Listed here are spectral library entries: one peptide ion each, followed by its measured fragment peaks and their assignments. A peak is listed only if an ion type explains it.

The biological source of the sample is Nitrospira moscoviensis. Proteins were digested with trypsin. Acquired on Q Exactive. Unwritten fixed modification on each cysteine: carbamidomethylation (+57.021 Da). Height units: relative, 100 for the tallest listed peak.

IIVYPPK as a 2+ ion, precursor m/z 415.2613
70.065 15 Imm-P
72.081 100 Imm-V
84.081 10 Imm-K-NH3
86.097 82 Imm-L/I
129.102 7 y1-H2O+
136.075 4 Imm-Y
147.112 4 y1+
199.179 18 a2+
227.174 4 b2+
244.163 9 y2+
341.216 29 y3+
603.346 4 y5+
P(correct): 95%

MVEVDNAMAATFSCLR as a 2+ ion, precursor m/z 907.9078
175.118 66 y1+
201.122 23 int(VE-CO)
203.120 100 a2+
229.117 18 int(VE)
230.076 19 int(DN)
231.115 67 b2+
360.157 46 b3+
759.332 20 b7+
783.378 34 y6+
925.443 66 y8+
1056.482 71 y9+
1127.533 36 y10+
1241.568 36 y11+
1356.588 66 y12+
1455.675 28 y13+
P(correct): 99%